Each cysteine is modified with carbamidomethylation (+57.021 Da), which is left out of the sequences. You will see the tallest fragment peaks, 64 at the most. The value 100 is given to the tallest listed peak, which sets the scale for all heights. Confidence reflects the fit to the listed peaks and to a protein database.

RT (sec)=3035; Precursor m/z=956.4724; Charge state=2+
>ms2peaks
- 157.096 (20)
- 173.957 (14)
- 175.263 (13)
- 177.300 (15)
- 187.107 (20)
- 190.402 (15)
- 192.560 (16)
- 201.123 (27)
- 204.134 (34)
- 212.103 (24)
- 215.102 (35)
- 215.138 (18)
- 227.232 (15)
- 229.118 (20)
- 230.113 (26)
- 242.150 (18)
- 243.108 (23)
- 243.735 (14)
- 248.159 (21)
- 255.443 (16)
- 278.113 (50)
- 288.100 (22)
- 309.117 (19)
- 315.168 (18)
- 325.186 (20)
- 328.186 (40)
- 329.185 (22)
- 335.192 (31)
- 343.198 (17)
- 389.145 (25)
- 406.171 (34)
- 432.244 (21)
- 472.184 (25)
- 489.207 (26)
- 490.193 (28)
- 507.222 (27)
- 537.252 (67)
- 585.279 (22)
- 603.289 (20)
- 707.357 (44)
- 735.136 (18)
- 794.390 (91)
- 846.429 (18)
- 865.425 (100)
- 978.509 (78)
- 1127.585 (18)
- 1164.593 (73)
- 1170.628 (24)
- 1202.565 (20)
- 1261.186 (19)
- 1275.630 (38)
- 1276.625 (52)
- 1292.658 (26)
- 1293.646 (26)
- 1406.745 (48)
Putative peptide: YNQTLQWLASGLSDSTK
Reliability: high, 99%
Elemental formula: C84H130N22O29
Precursor error: -3.7 ppm
Matched intensity: 60%
Bonds covered: 12 of 16
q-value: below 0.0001
Taxon: Saccharomyces cerevisiae
Measured neutral mass: 1910.930 Da
Peaks accounted for: y2 (248.16); y3 (335.19); y5 (537.25); y7 (707.36); y8 (794.39); y9 (865.43); y10 (978.51); y11 (1164.59); y12 (1292.66); b2 (278.11); b3 (406.17); b4 (507.22); y12-NH3 (1275.63); b3-NH3 (389.15); b4-H2O (489.21); b4-NH3 (490.19); int. LS (201.12); int. QT-H2O (212.10); int. TL (215.14); int. QT (230.11); int. LQ (242.15); int. NQ (243.11); int. QTL-H2O (325.19); int. QTL (343.20); y12-NH3 iso1 (1276.63)

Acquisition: Sample from Saccharomyces cerevisiae. Sample details: method: Orbitrap Fusion Lumos, C-terminal FLAG tag dataset. The protein sample was treated with trypsin for digestion.